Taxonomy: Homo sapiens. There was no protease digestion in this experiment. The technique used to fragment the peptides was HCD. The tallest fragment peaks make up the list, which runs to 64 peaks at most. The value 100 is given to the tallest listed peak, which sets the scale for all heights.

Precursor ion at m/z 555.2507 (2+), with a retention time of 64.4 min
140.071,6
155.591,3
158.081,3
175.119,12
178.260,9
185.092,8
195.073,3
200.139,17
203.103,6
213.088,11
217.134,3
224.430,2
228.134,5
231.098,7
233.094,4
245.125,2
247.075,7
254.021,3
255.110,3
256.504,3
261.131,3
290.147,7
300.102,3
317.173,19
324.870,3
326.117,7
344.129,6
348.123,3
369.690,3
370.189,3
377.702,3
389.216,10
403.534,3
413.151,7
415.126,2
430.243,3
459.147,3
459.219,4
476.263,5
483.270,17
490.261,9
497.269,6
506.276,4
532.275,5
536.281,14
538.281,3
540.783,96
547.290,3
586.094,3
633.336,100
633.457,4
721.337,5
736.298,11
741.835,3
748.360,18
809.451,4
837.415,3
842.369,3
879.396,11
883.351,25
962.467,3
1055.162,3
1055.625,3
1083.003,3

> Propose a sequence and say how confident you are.
ETMDPFVDR
Estimated confidence: firm
Other possibilities: none

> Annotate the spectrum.
y1 (175.119), y2 (290.147), y3 (389.216), y4 (536.281), y5 (633.336), y5++ (317.173), y6 (748.360), y7 (879.396), b2 (231.098), b2-H2O (213.088), b3-H2O (344.129), b4-H2O (459.147), a2 (203.103), internal TMD (348.123)

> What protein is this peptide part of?
Nucleoporin NUP188 (NUP188, Q5SRE5), residues 256 to 264.

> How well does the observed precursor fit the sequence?
That is an error of +0.8 ppm, since the calculated m/z is 555.2502.

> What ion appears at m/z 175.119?
The ion y1 accounts for m/z 175.119: the last residue (R), charge 1+.

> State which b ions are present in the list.
b2.